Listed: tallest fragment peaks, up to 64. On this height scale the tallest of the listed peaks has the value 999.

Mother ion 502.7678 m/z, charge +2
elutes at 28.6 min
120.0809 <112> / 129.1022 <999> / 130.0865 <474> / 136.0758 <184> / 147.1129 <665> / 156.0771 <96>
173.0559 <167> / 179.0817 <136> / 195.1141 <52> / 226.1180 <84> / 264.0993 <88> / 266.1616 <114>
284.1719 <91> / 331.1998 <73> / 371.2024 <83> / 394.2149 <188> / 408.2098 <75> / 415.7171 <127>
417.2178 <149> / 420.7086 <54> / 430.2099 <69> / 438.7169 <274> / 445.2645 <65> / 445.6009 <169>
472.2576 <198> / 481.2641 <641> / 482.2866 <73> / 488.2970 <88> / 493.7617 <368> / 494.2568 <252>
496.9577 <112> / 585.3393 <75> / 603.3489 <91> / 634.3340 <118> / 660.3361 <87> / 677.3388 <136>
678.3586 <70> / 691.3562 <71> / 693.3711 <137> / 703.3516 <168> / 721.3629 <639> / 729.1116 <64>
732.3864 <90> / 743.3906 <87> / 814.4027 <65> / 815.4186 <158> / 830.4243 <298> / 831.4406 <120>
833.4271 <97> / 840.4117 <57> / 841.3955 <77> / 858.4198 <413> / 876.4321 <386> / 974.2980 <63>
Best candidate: (carb)-YGRITSHK - 0.85
Modified residues: carbamylation on the N-terminus; Formula: C43H69N15O13; Cleavages seen: 6 of 7; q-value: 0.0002; Species: Trichoplusia ni; Neutral mass: 1003.521 Da; Residues the ladder does not order: Y1-G2
Peak assignments: y1-H2O 129.1022, y1 147.1129, b6 721.3629, y1-NH3 130.0865, b7 858.4198, parent-H2O^2 493.7617, a7 830.4243, parent-NH3^2 494.2568, y4 472.2576, imm(Y) 136.0758, b6-H2O 703.3516, a6 693.3711, a1 179.0817, b5 634.3340, y2-H2O 266.1616, y2 284.1719, b2 264.0993, y3 371.2024, b7-NH3 841.3955, y5 585.3393, b7-H2O 840.4117, b7-H2O^2 420.7086

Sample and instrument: The sample originates from Trichoplusia ni. Sample details: strain: High Five cells; material: purified recombinant human UBR4/KCMF1/CALM1 complex with copurified insect proteins; extract: HisTrap affinity and size-exclusion purification. Proteolysis: trypsin. Fragmentation: HCD; instrument: Orbitrap Exploris 480.